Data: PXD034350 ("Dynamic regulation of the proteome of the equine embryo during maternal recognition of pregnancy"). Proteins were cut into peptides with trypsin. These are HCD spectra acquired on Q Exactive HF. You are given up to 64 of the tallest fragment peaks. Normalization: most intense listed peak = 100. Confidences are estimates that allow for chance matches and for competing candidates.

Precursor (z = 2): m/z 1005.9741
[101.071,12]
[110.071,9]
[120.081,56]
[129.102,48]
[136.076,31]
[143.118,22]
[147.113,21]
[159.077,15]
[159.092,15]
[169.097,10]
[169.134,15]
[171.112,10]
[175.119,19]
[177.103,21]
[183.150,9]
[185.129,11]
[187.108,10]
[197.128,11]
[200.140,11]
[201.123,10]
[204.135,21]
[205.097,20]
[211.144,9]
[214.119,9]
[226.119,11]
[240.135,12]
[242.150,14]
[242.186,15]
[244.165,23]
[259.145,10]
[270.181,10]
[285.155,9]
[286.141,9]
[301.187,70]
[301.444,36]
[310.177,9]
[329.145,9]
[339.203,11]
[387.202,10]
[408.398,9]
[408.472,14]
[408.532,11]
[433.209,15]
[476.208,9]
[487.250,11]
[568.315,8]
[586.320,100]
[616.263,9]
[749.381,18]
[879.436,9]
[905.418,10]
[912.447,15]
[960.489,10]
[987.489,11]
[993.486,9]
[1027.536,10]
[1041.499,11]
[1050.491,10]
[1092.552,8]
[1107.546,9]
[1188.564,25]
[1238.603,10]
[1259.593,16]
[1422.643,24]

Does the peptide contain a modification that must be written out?
Modifications to report: none.

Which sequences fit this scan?
GFLDGVYAFEYYPSTPGK
Assignment confidence: very strong

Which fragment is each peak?
y1 (147.113) | y2 (204.135) | y3 (301.187) | y6 (586.320) | y7 (749.381) | y8 (912.447) | y9 (1041.499) | y10 (1188.564) | y11 (1259.593) | y12 (1422.643) | b2 (205.097) | b4 (433.209) | y1-H2O (129.102) | y2-NH3 (187.108) | y6-H2O (568.315) | a2 (177.103) | internal-LDG (286.141) | immonium F (120.081) | immonium Y (136.076)

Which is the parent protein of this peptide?
Filamin B (FLNB, A0A5F5PVA4), residues 505 to 522.

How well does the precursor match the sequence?
The m/z calculates to 1005.9778, so the error is -3.7 ppm.